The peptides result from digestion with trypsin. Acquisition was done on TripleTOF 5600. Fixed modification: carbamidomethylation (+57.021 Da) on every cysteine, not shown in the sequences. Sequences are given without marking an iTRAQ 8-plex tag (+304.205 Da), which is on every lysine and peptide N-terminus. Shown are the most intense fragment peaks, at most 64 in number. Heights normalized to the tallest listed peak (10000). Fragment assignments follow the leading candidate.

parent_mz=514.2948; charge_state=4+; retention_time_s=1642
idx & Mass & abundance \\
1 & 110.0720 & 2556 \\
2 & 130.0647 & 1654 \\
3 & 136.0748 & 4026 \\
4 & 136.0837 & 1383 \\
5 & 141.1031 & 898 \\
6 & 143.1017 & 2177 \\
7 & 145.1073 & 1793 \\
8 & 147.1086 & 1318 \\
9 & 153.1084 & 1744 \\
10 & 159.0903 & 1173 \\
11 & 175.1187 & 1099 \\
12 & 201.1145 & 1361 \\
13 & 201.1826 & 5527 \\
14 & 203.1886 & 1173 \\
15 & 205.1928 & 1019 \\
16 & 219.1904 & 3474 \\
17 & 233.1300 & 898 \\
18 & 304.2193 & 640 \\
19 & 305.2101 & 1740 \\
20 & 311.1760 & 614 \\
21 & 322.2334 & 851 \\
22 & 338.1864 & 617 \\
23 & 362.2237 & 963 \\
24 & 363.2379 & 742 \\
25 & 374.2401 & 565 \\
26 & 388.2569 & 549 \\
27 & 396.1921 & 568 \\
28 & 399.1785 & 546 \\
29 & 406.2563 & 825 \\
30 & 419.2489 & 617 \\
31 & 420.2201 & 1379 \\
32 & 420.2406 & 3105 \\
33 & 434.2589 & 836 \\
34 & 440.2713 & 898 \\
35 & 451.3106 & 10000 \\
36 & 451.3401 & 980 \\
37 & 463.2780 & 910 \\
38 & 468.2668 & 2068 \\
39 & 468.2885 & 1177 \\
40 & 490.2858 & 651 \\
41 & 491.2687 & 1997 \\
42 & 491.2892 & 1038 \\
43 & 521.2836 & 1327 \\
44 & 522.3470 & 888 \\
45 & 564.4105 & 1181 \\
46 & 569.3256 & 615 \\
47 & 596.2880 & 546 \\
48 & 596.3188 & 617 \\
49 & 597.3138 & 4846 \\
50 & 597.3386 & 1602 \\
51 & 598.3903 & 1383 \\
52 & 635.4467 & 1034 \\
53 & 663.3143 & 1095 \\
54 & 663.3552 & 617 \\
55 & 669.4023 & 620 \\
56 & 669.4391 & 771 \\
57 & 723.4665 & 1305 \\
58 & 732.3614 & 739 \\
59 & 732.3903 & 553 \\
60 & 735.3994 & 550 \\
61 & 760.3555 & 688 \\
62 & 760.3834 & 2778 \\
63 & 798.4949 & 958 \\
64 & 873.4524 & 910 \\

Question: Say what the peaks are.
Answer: y1 (451.3106) | imm. Y (136.0748) | b1 (420.2406) | imm. H (110.0720) | b2 (491.2687) | tag ion (305.2101) | y5++ (468.2885) | y3 (635.4467) | y4 (798.4949) | a2 (463.2780) | y2 (522.3470)

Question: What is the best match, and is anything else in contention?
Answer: DAVTDLSLHYLAK
How sure: 99%

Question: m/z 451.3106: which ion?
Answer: m/z 451.3106 corresponds to y1, i.e. the last residue (K), charge 1+.

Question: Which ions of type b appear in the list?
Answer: b1 and b2.

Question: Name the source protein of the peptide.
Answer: T-complex protein 1 subunit delta (Ahy_B03g062418, A0A444ZUB2), residues 303 to 315 (shared; other genes: 1).

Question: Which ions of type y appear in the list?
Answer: y1, y2, y3, y4 and y5.